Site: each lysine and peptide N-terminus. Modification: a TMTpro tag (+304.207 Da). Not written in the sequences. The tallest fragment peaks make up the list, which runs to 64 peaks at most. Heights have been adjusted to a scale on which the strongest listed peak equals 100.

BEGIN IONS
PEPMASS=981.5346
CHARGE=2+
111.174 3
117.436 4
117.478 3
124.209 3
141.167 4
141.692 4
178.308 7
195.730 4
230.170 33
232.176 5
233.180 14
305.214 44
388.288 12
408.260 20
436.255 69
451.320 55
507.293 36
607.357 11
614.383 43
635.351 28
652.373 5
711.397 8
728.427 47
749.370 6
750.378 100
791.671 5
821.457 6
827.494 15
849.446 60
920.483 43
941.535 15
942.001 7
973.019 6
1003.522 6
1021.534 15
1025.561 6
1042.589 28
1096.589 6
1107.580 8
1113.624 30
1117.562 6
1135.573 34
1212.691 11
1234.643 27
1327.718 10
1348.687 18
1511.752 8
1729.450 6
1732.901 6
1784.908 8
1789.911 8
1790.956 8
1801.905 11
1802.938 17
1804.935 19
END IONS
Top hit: MAQDVATNVNYK
Estimated confidence: very high
Close rivals: nothing close
Modified residues: only the fixed ones | Formula: C73[13C]14H142N18[15N]4O26S | Mass error: +0.5 ppm | Explained intensity: 80% | Cleavages seen: 11 of 11 | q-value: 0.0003 | From protein: Nebulin (Neb, A0A571BF58) | Residues: 1390-1401 | Species: Mus musculus
Ions assigned:
* 451.320 = y1
* 614.383 = y2
* 728.427 = y3
* 827.494 = y4
* 941.535 = y5
* 1042.589 = y6
* 1113.624 = y7
* 1212.691 = y8
* 1327.718 = y9
* 436.255 = b1
* 507.293 = b2
* 635.351 = b3
* 750.378 = b4
* 849.446 = b5
* 920.483 = b6
* 1021.534 = b7
* 1135.573 = b8
* 1234.643 = b9
* 1348.687 = b10
* 1511.752 = b11
* 711.397 = y3-NH3
* 1025.561 = y6-NH3
* 1096.589 = y7-NH3
* 1003.522 = b7-H2O
* 1117.562 = b8-H2O
* 408.260 = a1
* 607.357 = a3
* 821.457 = a5
* 1107.580 = a8
* 973.019 = prec-NH3^2
* 305.214 = cleaved tag

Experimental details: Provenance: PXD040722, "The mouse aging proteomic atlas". The material is from Mus musculus. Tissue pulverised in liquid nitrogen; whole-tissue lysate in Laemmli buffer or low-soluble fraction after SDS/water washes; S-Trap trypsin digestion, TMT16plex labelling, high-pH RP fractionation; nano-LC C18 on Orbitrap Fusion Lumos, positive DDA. Conditions of this sample: strain: C57BL/6J; genotype: wild type; mixed in run: ages 6, 15, 24 and 30 months. The proteins underwent trypsin digestion. The measurements were made on Orbitrap Fusion Lumos.